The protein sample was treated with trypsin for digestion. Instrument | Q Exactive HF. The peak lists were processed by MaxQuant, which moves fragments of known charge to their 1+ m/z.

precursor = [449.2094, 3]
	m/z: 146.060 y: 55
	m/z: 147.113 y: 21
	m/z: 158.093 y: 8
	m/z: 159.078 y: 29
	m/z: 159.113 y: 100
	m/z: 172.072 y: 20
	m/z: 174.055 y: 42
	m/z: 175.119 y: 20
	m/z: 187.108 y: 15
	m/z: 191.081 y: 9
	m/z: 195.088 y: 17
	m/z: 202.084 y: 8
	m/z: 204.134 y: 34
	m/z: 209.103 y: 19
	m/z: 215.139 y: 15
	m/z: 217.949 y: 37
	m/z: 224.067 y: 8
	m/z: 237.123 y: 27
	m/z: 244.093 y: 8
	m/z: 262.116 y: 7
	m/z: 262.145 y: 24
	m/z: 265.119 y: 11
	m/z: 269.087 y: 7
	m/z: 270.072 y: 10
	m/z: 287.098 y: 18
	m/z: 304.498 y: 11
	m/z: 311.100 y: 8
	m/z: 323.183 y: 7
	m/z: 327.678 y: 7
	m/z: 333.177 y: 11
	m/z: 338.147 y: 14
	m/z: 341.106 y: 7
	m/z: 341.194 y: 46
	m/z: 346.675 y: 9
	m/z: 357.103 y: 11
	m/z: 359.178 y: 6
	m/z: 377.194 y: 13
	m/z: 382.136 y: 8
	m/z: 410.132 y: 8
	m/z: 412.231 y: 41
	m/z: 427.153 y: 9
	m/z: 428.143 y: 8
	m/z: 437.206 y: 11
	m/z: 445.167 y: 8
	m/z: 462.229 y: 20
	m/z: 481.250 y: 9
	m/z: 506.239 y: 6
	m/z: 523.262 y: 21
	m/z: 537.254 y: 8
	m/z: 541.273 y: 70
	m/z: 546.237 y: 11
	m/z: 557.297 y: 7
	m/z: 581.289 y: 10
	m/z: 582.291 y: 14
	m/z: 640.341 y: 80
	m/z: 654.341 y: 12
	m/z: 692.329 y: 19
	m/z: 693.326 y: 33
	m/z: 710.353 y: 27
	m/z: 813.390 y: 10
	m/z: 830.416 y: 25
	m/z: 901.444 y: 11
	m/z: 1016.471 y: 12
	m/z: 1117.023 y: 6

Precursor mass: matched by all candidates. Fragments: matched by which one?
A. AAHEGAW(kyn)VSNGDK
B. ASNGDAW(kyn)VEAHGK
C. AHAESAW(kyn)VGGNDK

Answer: B (ASNGDAW(kyn)VEAHGK). Matching the b and y ions to the spectrum gives 2 for A, 12 for B and 3 for C.

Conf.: good
Fragment matches:
y1 147.113
y2 204.134
y3 341.194
y4 412.231
y5 541.273
y6 640.341
y7 830.416
y8 901.444
y9 1016.471
y10^2 537.254
b2 159.078
b5 445.167
y2-NH3 187.108
y3-H2O 323.183
y5-H2O 523.262
y7-NH3 813.390
b5-H2O 427.153
b5-NH3 428.143
int. GDA 244.093
int. NGD 287.098
int. EAH 338.147